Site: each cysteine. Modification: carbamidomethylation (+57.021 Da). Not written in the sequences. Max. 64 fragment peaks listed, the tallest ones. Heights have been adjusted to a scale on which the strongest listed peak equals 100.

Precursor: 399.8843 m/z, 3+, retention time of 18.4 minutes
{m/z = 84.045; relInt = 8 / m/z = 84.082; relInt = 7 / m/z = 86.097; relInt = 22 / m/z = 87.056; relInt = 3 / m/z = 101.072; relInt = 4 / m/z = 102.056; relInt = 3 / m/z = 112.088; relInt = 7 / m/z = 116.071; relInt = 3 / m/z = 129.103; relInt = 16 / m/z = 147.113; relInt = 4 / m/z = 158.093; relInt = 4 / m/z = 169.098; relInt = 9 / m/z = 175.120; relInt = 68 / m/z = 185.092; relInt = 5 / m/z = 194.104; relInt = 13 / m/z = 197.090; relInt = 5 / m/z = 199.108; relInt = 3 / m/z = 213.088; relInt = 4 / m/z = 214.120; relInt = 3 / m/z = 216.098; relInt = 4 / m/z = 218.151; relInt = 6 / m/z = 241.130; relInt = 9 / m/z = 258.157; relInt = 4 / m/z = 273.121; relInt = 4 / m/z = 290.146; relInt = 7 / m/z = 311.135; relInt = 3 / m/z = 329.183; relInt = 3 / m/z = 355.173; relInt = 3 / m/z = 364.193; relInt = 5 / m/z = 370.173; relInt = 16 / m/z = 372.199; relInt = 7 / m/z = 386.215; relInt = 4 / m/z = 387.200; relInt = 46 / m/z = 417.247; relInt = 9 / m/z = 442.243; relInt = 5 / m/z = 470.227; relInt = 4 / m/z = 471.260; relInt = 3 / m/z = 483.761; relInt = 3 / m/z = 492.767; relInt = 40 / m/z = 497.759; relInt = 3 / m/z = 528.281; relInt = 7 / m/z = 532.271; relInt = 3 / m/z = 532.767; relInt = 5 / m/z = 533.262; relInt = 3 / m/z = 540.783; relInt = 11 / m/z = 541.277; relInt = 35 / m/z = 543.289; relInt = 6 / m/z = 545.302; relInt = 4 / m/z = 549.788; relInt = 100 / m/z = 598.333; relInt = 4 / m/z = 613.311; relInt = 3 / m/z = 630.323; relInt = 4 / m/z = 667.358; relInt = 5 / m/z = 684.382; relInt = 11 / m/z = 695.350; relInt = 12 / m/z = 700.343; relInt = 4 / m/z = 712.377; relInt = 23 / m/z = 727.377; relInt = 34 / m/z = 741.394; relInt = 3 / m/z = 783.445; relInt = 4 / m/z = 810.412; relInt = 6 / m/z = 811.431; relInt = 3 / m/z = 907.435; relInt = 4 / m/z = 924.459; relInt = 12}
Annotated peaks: y1 +R (175.120); y2 +D (290.146); y3 +P (387.200); y3++ (194.104); y5 +GV (543.289); y6 +S (630.323); y7 +P (727.377); y7++ (364.193); y8++ +R (442.243); y9++ +T (492.767); y10++ +N (549.788); b2 +VN (214.120); b7 (712.377); y1-NH3 (158.093); y2-NH3 (273.121); y3-NH3 (370.173); y9-H2O++ (483.761); y10-H2O++ (540.783); y10-NH3++ (541.277); b2-NH3 (197.090); b7-NH3 (695.350); a7 (684.382); internal-PS (185.092); internal-PD (213.088); internal-NT (216.098); internal-TR (258.157); internal-NTR (372.199); immonium N (87.056); immonium R-NH3 (112.088)
First choice: VNTRPSGVPDR - favoured

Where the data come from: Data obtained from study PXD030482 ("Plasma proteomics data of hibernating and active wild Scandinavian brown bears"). organism=Ursus arctos arctos. Experimental condition: material: blood plasma (EDTA); extract: 50K MWCO filter permeate. Proteins were subjected to digestion with trypsin. The instrument in this experiment was Q Exactive HF; ions were fragmented by HCD.